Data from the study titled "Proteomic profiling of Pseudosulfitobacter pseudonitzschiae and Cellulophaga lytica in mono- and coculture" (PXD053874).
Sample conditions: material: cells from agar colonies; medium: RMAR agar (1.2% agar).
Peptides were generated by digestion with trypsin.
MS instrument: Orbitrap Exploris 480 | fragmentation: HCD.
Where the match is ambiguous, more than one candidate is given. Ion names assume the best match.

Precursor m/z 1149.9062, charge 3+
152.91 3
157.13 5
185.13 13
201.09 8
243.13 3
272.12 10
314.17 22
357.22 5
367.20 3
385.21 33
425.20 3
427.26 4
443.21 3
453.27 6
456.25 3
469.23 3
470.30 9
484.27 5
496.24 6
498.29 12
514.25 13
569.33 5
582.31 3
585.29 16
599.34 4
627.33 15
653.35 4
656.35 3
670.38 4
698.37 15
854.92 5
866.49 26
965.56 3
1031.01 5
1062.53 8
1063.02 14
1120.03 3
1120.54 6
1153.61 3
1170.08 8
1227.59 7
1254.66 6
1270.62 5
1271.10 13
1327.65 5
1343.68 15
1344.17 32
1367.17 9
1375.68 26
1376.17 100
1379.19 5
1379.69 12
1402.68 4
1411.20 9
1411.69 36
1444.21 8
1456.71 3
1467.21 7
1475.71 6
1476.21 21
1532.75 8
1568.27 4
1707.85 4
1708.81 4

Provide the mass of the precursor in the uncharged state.
First m/z − 1.00728, then × 3: 3446.697 Da.

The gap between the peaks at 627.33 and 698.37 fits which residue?
Measured gap 71.04 versus residue mass 71.04: a match to alanine (A).

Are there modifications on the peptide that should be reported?
Yep: oxidation on M15.

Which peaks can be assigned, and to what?
385.21 is b4, 1344.17 is y27-CH4SO²⁺ isotope, 1375.68 is y27²⁺, 866.49 is y8, 314.17 is b3, 627.33 is b6, 1343.68 is y27-CH4SO²⁺, 698.37 is b7, 1063.02 is y21²⁺ isotope, 185.13 is b2, 498.29 is b5, 1379.69 is y28-CH4SO²⁺ isotope, 272.12 is int. AEA, 1367.17 is y27-NH3²⁺, 470.30 is a5, 1411.20 is y28²⁺, 1062.53 is y21²⁺, 1467.21 is y29-NH3²⁺, 1254.66 is y12, 1475.71 is y29²⁺, 1120.54 is y22²⁺ isotope, 1270.62 is y25²⁺, 484.27 is y4, 357.22 is a4, 157.13 is a2, 1379.19 is y28-CH4SO²⁺, 1031.01 is b21-H2O²⁺, 1707.85 is y17, 1402.68 is y28-NH3²⁺, 670.38 is a7, 599.34 is a6, 656.35 is y6, 1456.71 is y14, 965.56 is y9, 1120.03 is y22²⁺, 367.20 is b4-H2O, 443.21 is int. EALE, 1153.61 is y11

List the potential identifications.
LAEALEAPISDVDGM(ox)VIGGHSDTGMVPLTAHATR
Assignment confidence: secure
Other contenders: none found

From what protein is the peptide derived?
Malate dehydrogenase (mdh, F0RGC3, Cellulophaga lytica), residues 156 to 189.